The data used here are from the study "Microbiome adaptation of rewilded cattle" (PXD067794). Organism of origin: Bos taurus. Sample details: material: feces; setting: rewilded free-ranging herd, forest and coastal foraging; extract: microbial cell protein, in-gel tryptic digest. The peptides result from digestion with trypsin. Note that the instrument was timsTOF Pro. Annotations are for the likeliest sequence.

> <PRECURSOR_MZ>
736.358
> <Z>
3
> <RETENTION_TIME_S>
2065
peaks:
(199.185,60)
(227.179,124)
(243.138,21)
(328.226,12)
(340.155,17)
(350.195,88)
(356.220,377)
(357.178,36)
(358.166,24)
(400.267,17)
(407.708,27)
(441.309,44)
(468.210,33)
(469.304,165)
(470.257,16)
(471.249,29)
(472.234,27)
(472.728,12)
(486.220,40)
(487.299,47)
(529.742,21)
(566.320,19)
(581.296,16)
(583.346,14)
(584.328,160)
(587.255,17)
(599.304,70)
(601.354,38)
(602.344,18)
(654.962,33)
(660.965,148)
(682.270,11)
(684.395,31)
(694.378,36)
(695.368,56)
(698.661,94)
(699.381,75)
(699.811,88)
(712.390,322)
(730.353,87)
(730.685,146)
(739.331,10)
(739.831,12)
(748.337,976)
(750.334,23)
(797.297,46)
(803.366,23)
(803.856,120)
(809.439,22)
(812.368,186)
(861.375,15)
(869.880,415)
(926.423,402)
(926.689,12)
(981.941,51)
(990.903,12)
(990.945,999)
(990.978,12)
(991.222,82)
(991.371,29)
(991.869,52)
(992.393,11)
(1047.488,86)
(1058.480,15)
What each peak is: 227.179 is b2, 328.226 is a3, 350.195 is y6²⁺, 356.220 is b3, 357.178 is internal-LDQ, 400.267 is y3, 407.708 is y7²⁺, 441.309 is a4, 469.304 is b4, 471.249 is internal-LELD, 472.234 is y8²⁺, 486.220 is internal-ELDQ, 487.299 is y4, 529.742 is y9²⁺, 566.320 is b5-H2O, 584.328 is b5, 587.255 is y10²⁺, 660.965 is y17³⁺, 682.270 is internal-PPQDDE, 684.395 is a6, 694.378 is b6-H2O, 695.368 is b6-NH3, 698.661 is y18³⁺, 699.381 is y6, 699.811 is y12²⁺, 712.390 is b6, 730.353 is parent-H2O³⁺, 730.685 is parent-NH3³⁺, 739.331 is y13-H2O²⁺, 739.831 is y13-NH3²⁺, 748.337 is y13²⁺, 803.366 is y14-H2O²⁺, 803.856 is y14-NH3²⁺, 809.439 is b7, 812.368 is y14²⁺, 861.375 is y15-NH3²⁺, 869.880 is y15²⁺, 926.423 is y16²⁺, 981.941 is y17-H2O²⁺, 990.945 is y17²⁺, 1047.488 is y18²⁺, 1058.480 is y9
Ranked matches:
- LLELDQPPQDDEDPDSPKR [0.99]
Theoretical neutral mass: 2206.0390 Da
Share of listed intensity explained: 90%
Taxon: Bos taurus
Measured neutral mass: 2206.052 Da
Stretches of unproven order: P8-Q9, P14-D15, P17-R19